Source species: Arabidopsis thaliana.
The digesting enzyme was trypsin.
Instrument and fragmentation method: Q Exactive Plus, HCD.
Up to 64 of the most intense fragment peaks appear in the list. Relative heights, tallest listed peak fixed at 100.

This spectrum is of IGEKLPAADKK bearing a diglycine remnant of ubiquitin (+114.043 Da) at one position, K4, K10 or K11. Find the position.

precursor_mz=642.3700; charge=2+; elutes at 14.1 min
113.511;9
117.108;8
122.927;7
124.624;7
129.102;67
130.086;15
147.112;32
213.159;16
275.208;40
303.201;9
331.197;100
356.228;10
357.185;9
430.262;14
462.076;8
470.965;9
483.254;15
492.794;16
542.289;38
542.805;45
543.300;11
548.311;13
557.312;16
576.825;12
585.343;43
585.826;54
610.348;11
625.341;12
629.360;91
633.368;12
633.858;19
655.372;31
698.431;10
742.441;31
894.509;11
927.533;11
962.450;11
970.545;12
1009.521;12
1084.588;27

K4 bears the modification, and the peptide is IGEK[GG]LPAADKK. On the basis of y2 at 275.208, b4 at 542.289 and y6 at 629.360, the site that fits is K4, not K10. Putting the modification on K4 matches y2 at 275.208, b4 at 542.289 and y6 at 629.360; putting it on K11 does not.

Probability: 0.99
Peak assignments: y1-H2O (129.102); y1-NH3 (130.086); y1 (147.112); y2 (275.208); int(K[GG]L) (356.228); int(PAADK) (483.254); y8++ (492.794); b4 (542.289); y9-H2O++ (548.311); y9++ (557.312); y10-H2O++ (576.825); y10++ (585.826); y6 (629.360); precursor-H2O++ (633.368); precursor-NH3++ (633.858); b5 (655.372); y7 (742.441); b8 (894.509); b9 (1009.521)